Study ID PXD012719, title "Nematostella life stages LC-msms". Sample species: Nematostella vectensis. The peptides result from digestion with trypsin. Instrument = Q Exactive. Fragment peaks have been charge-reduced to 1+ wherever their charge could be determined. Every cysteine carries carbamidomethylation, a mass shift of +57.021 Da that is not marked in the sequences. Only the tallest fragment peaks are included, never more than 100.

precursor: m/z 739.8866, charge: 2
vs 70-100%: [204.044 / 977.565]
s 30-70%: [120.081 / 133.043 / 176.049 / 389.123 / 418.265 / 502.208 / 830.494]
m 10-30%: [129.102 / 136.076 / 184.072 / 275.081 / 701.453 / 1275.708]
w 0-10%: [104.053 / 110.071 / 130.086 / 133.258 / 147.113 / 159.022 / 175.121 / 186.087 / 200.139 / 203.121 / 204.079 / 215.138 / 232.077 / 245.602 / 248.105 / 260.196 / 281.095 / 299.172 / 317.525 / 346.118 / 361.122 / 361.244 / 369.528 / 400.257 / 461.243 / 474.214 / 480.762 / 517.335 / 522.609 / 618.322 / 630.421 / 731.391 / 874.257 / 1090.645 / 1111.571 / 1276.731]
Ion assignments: 147.113 = y1 +K, 260.196 = y2 +L, 361.244 = y3 +T, 418.265 = y4 +G, 517.335 = y5 +V, 630.421 = y6 +L, 701.453 = y7 +A, 830.494 = y8 +E, 977.565 = y9 +F, 1090.645 = y10 +I, 204.044 = b1 +(carb)-C, 275.081 = b2 +A, 389.123 = b3 +N, 502.208 = b4 +I, 129.102 = y1-H2O, 130.086 = y1-NH3, 400.257 = y4-H2O, 176.049 = a1, 474.214 = a4, 186.087 = AN internal, 215.138 = TL internal, 299.172 = ANI internal, 120.081 = imm. F, 133.043 = imm. C(cam)
Interpretation: (carb)-CANIFEALVGTLK 0.90
Molecular formula: C65H107N17O20S | Theoretical neutral mass: 1477.7599 Da | Mass error: -0.8 ppm | Share of listed intensity explained: 77% | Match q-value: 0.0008 | Precursor neutral mass: 1477.759 Da | Residues the ladder does not order: none